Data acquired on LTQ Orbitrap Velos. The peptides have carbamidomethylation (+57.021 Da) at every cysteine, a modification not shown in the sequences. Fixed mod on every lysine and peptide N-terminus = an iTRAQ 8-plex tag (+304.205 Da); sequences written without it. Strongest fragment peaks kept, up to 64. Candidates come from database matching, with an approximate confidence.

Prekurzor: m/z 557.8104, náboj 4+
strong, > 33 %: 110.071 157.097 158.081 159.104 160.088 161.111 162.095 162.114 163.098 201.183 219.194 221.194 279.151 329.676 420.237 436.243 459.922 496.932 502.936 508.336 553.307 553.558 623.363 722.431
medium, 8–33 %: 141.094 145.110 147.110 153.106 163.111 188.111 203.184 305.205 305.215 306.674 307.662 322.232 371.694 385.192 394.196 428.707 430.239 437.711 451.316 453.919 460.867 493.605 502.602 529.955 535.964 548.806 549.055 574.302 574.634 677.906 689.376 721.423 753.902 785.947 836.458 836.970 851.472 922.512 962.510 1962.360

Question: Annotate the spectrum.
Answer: 110.071 is Imm-H, 279.151 is b2²⁺, 305.215 is tag ion, 329.676 is b3²⁺, 385.192 is b4-H2O²⁺, 394.196 is b4²⁺, 420.237 is b1, 428.707 is b5-H2O²⁺, 436.243 is b6³⁺, 437.711 is b5²⁺, 451.316 is y1, 459.922 is b7³⁺, 502.936 is b8³⁺, 508.336 is y2, 535.964 is b9³⁺, 553.307 is precursor-H2O⁴⁺, 553.558 is precursor-NH3⁴⁺, 574.302 is b10³⁺, 574.634 is b10³⁺ isotope, 623.363 is y3, 677.906 is y7²⁺, 689.376 is b7²⁺, 721.423 is y8²⁺, 722.431 is y4, 753.902 is b8²⁺, 785.947 is y9²⁺, 836.458 is y10²⁺, 836.970 is y10²⁺ isotope, 851.472 is y5, 922.512 is y6

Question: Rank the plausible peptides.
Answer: DHTESKAEVDGK, 0.99

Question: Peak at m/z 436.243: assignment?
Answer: Ion: b6³⁺. m/z: 436.243. Corresponds to the first 6 residues (DHTESK), charge 3+.